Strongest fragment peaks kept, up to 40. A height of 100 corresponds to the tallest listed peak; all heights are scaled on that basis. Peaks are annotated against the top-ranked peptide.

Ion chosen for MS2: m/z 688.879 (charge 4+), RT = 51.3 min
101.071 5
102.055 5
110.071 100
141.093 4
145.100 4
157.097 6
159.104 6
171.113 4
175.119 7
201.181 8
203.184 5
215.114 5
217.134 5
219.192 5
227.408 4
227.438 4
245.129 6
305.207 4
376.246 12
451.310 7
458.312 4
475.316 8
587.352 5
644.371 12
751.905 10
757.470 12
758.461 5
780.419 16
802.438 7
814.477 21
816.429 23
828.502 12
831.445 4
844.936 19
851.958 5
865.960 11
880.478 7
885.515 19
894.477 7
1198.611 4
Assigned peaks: 101.071 -> imm(Q) | 102.055 -> imm(E) | 110.071 -> imm(H) | 171.113 -> int GL | 175.119 -> y(1) | 376.246 -> b(1) | 475.316 -> b(2) | 587.352 -> y(4) | 644.371 -> y(5) | 751.905 -> b(11)(2+) | 814.477 -> y(7) | 816.429 -> b(12)(2+) | 865.960 -> b(13)(2+) | 885.515 -> y(8)
Sequence: [iTRAQ8plex]-AVLSAEQLRDDEVHAGLGE[Carbamidomethyl]LLR
How sure: uncertain, 60%
Other possibilities: something else, uncertain, 40%
Precursor neutral mass: 2751.487 Da

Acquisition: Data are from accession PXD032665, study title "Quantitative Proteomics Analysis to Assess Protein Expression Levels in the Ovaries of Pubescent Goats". Material from Capra hircus was analysed. Experimental condition: strain: Anhui white goat; material: ovary; itraq mix: prepubertal and pubertal ovaries. Protease for the digest: trypsin. Mass spectrometer used: Q Exactive HF.